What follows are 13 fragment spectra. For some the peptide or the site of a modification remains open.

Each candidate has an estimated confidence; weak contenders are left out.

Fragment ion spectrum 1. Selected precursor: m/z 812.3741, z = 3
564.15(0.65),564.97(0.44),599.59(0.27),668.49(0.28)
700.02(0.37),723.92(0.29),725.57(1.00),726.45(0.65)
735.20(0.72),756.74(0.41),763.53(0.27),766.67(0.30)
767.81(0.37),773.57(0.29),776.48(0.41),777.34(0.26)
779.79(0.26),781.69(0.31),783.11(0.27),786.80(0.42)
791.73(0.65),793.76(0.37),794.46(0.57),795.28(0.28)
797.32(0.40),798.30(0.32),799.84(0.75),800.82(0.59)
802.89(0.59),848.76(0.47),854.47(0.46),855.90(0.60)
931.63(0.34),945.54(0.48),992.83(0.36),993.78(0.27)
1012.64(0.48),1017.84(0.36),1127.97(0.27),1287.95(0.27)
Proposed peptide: AFGDFDYEPLLEALEGDTGYGR, 60%
Peaks accounted for: {"668.49": "y_6", "725.57": "y_7", "735.20": "b_13(2+)", "791.73": "b_14(2+)", "854.47": "y_8", "855.90": "b_15(2+)", "945.54": "b_8", "992.83": "b_18(2+)"}

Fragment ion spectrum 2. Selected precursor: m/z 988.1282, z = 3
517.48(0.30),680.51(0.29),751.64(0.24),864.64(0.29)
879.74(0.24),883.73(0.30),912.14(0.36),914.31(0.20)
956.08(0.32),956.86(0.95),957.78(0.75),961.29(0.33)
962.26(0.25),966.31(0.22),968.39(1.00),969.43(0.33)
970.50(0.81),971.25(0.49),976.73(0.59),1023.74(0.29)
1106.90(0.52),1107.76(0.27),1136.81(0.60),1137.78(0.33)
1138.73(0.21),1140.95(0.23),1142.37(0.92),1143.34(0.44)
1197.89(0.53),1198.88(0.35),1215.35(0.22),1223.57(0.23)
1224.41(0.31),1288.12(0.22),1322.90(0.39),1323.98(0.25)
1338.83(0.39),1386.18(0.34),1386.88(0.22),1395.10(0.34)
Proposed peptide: VPAAM[+15.9949]M[+15.9949]YNLLGEAEGDAGFNQAYQTLR, 90%
Calculated monoisotopic mass: 2961.3637 Da
Peaks accounted for: {"517.48": "y_4", "680.51": "y_5", "751.64": "y_6", "879.74": "y_7", "883.73": "b_17(2+)", "912.14": "b_18(2+)", "914.31": "y_17(2+)", "970.50": "y_18(2+)", "976.73": "b_19-18(2+) or y_8-17", "1023.74": "b_9", "1106.90": "b_21(2+)", "1136.81": "b_10", "1137.78": "b_10 isotope", "1140.95": "y_9", "1142.37": "b_22(2+)", "1197.89": "y_10", "1198.88": "y_10 isotope", "1223.57": "b_23(2+)", "1322.90": "b_12", "1323.98": "b_12 isotope", "1395.10": "b_26(2+)"}

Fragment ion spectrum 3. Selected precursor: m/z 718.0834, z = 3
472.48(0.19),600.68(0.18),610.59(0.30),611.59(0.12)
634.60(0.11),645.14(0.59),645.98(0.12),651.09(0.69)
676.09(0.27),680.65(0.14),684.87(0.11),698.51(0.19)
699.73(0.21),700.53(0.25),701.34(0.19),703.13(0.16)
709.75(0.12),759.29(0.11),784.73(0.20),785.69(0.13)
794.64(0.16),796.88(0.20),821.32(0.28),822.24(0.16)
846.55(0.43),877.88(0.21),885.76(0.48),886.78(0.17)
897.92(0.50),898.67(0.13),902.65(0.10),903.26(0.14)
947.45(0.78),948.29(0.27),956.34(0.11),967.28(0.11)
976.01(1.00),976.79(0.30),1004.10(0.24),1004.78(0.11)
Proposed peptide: TTPVLGEPMDILTALQLVLK, 90%
Calculated monoisotopic mass: 2151.2225 Da
Peaks accounted for: {"472.48": "y_4", "600.68": "y_5", "634.60": "b_12(2+)", "676.09": "b_13-18(2+)", "698.51": "b_7", "784.73": "y_7", "785.69": "y_7 isotope", "821.32": "y_15(2+)", "877.88": "y_16(2+)", "885.76": "y_8", "886.78": "y_8 isotope", "897.92": "b_17(2+)", "898.67": "a_9", "947.45": "b_18(2+)", "976.01": "y_18(2+)"}

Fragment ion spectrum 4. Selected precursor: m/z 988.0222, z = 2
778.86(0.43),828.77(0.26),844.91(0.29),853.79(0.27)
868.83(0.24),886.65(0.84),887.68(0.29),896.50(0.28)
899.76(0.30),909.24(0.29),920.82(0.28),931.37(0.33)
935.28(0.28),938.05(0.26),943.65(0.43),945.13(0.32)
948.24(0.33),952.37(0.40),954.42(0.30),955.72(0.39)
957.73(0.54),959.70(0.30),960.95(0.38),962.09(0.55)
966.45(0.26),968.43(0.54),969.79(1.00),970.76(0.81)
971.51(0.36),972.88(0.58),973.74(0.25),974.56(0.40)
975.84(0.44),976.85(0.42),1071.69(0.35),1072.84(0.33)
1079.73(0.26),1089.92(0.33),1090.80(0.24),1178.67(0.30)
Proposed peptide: SAALVVDNTFAPM[+15.9949]VLSPAR, 60%
Peaks accounted for: {"886.65": "y_8", "887.68": "y_8 isotope", "909.24": "y_17(2+)", "957.73": "y_9"}

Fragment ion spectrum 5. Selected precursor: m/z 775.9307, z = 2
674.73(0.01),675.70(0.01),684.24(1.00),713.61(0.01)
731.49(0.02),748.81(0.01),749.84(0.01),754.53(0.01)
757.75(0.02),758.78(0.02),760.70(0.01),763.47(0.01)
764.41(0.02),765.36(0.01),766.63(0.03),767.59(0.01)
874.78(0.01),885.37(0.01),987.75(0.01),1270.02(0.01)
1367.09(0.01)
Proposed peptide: ALPPNALAELSQAQK, 90%
Calculated monoisotopic mass: 1549.8464 Da
Peaks accounted for: {"684.24": "y_13(2+)"}

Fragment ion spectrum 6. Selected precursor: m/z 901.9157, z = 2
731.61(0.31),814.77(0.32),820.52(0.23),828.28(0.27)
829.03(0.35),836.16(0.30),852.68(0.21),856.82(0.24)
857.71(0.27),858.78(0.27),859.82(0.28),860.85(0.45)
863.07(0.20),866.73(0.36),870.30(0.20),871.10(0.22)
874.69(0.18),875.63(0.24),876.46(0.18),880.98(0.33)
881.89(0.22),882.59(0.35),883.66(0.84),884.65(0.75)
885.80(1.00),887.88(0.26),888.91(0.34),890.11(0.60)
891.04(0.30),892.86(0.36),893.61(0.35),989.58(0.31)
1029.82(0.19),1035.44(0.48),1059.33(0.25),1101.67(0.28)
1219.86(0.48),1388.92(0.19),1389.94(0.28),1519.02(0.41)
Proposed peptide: FHEGLTESQMIDHMK, 99%
Calculated monoisotopic mass: 1801.8127 Da
Peaks accounted for: {"814.77": "b_7", "883.66": "b_8-18", "892.86": "precursor-18(2+)", "989.58": "y_8", "1029.82": "b_9", "1101.67": "y_9-17", "1219.86": "y_10", "1388.92": "b_12", "1389.94": "y_12", "1519.02": "y_13"}

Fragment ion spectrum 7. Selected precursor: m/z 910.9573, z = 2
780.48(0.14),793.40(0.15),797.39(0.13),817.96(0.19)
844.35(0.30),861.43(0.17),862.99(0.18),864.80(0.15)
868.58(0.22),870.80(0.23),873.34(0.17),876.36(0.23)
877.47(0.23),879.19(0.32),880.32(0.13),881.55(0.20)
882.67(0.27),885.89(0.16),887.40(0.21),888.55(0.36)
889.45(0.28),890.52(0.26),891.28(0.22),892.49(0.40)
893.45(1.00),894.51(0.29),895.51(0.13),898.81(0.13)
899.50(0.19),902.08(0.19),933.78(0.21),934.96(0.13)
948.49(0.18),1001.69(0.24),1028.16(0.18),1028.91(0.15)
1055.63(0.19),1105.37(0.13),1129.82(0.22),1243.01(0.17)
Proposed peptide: SVM[+15.9949]SSALQIDEQLQQK, 90%
Calculated monoisotopic mass: 1819.8986 Da
Peaks accounted for: {"888.55": "y_7", "902.08": "precursor-18(2+)", "933.78": "b_9", "934.96": "b_9 isotope", "1001.69": "y_8", "1129.82": "y_9", "1243.01": "y_10"}

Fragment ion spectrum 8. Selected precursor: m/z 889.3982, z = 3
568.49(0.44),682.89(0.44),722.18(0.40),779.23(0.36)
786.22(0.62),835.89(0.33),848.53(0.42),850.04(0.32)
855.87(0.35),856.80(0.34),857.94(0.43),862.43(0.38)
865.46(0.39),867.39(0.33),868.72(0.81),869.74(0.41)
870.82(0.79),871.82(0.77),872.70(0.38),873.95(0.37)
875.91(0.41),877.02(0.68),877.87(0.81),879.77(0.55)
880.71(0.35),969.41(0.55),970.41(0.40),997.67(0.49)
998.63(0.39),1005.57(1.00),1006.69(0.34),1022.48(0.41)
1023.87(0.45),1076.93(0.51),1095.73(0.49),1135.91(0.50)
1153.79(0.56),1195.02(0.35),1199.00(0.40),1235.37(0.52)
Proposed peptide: FLSEFEAEM[+15.9949]ASALAGVEAEM[+15.9949]ESGTK, 60%
Peaks accounted for: {"722.18": "b_13(2+)", "786.22": "b_15(2+)", "835.89": "b_16(2+)", "868.72": "y_8", "869.74": "y_8 isotope", "997.67": "y_9", "998.63": "y_9 isotope", "1095.73": "y_21(2+)", "1153.79": "y_11"}

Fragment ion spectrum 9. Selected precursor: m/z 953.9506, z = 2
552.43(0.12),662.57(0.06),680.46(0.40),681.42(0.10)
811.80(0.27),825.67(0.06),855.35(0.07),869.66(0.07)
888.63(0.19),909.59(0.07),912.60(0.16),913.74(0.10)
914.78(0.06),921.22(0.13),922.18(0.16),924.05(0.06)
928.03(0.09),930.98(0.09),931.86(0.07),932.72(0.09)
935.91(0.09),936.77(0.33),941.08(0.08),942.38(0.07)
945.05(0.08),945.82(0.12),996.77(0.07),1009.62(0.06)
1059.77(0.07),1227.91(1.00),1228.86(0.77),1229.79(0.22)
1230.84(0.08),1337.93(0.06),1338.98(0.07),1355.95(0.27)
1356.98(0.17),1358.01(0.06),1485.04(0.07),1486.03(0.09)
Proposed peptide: VADHEQPAFSSTEVYAR, 90%
Calculated monoisotopic mass: 1905.8857 Da
Peaks accounted for: {"552.43": "b_5", "662.57": "b_6-18", "680.46": "b_6", "681.42": "b_6 isotope", "811.80": "y_14(2+)", "825.67": "y_7", "912.60": "y_8", "913.74": "y_8 isotope", "945.05": "precursor-18(2+)", "1059.77": "y_9", "1227.91": "y_11", "1228.86": "y_11 isotope", "1337.93": "y_12-18", "1355.95": "y_12", "1356.98": "y_12 isotope", "1485.04": "y_13"}

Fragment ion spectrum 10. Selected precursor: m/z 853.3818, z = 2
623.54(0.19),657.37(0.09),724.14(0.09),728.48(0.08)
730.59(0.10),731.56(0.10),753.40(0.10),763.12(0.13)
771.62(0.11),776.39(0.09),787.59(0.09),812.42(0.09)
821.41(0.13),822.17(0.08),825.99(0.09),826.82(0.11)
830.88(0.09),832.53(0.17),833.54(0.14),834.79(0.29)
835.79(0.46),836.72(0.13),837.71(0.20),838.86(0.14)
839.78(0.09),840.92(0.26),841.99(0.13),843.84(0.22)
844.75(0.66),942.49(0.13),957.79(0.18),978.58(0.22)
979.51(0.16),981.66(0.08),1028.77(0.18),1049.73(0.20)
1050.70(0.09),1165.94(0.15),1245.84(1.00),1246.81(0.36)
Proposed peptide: LSMEPVAEDATEEER, 90%
Calculated monoisotopic mass: 1704.7512 Da
Peaks accounted for: {"623.54": "y_11(2+)", "657.37": "b_6", "728.48": "b_7", "832.53": "y_7-17", "844.75": "precursor-18(2+)", "978.58": "y_8", "979.51": "y_8 isotope", "1049.73": "y_9", "1050.70": "y_9 isotope", "1245.84": "y_11", "1246.81": "y_11 isotope"}

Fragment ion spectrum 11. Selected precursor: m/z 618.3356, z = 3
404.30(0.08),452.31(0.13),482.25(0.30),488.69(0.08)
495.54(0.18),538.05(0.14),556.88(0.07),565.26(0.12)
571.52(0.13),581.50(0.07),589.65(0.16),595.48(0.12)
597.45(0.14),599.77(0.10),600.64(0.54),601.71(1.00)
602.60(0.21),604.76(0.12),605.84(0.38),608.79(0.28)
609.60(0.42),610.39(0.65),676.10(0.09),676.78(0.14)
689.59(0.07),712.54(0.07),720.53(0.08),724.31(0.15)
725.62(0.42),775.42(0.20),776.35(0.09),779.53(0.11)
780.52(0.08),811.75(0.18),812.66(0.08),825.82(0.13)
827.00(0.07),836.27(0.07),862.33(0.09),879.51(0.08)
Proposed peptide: FAM[+15.9949]VGVVAALVM[+15.9949]EVVTGK, 60%
Peaks accounted for: {"404.30": "y_4", "538.05": "b_11(2+)", "676.10": "b_13(2+)", "720.53": "b_7", "725.62": "b_14(2+)", "779.53": "y_7", "825.82": "b_16(2+)", "862.33": "b_9"}

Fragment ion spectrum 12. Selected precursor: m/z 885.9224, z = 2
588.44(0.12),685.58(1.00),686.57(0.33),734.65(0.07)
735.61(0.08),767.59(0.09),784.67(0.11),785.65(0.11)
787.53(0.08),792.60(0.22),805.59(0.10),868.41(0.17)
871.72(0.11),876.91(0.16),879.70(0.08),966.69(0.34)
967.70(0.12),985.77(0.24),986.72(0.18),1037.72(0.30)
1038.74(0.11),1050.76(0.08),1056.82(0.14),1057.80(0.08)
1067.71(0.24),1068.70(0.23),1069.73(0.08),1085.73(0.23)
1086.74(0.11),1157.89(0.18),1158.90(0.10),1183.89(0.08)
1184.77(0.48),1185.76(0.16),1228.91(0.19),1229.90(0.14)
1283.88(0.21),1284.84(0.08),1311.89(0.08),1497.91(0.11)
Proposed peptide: LSDTAVM[+15.9949]ASSGFQADVR, 99%
Calculated monoisotopic mass: 1769.8254 Da
Peaks accounted for: {"588.44": "y_5", "734.65": "b_7", "735.61": "y_6", "787.53": "b_8-18", "792.60": "y_7", "805.59": "b_8", "879.70": "y_8", "966.69": "y_9", "967.70": "y_9 isotope", "1037.72": "y_10", "1038.74": "y_10 isotope", "1184.77": "y_11", "1185.76": "y_11 isotope", "1283.88": "y_12", "1284.84": "y_12 isotope", "1311.89": "b_13", "1497.91": "b_15"}

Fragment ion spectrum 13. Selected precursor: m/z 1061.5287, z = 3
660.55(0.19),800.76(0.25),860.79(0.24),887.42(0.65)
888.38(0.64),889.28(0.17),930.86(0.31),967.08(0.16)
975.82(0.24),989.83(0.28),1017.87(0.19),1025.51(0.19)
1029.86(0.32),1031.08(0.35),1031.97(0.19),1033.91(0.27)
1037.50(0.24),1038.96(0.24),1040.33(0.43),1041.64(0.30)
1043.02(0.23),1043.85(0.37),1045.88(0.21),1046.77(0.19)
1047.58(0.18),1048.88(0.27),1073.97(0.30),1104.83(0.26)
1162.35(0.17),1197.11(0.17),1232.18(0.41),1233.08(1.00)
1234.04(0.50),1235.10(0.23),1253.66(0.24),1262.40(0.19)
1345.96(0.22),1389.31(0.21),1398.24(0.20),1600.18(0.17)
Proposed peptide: FAANLM[+15.9949]TPYKPAAASASELQDESIEAATLR, 90%
Calculated monoisotopic mass: 3181.5601 Da
Peaks accounted for: {"660.55": "y_6", "860.79": "y_8 or y_16(2+)", "967.08": "y_19(2+) or b_19-18(2+)", "989.83": "y_9", "1025.51": "b_9", "1040.33": "b_20(2+)", "1104.83": "y_10", "1162.35": "b_22(2+)", "1233.08": "y_11", "1234.04": "y_11 isotope", "1262.40": "b_24(2+)", "1345.96": "y_12"}

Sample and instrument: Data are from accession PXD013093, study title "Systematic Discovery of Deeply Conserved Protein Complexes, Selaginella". The origin of the sample is Selaginella moellendorffii. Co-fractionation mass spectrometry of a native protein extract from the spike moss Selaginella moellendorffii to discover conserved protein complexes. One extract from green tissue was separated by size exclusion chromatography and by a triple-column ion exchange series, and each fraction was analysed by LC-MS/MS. The proteins were cleaved with trypsin. Which instrument? Orbitrap Fusion Lumos. Fragment masses are of low resolution, good to about 0.5 m/z.